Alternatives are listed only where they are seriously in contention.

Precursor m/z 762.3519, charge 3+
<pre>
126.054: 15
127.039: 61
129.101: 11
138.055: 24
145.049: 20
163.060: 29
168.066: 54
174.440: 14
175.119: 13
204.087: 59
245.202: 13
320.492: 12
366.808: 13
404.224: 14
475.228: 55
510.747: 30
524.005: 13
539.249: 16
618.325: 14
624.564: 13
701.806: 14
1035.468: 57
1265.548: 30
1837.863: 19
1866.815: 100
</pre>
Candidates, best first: {"KPQEHTNNATESTNDDVQTR": "90%"}
Formula: C90H145N31O39
Protein: Protein phosphatase 1 regulatory subunit 12B isoform X1 (LOC118266750, A0A9R0D0Q1)
Residues: 439-458
Species: Spodoptera frugiperda
Measured neutral mass: 2284.034 Da
Residues whose order the peaks leave open: K1-N8, T10-E11, S12-D15, D16-V17, Q18-T19
Fragment matches:
  175.119 y1
  404.224 y3
  475.228 b8++
  510.747 b9++
  618.325 y5
  1035.468 y9
  1265.548 y11

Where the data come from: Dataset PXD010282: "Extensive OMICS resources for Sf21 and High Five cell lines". Species listed for the study: Spodoptera frugiperda and Trichoplusia ni. Experimental condition: strain: Sf21; material: cells; extract: tryptic peptides, high pH reversed-phase prefractionated; method: MaxQuant Andromeda peak list, HCD FTMS. The peptides come from proteins digested with trypsin. Where isotope peaks gave a fragment's charge, it was converted to its singly charged m/z.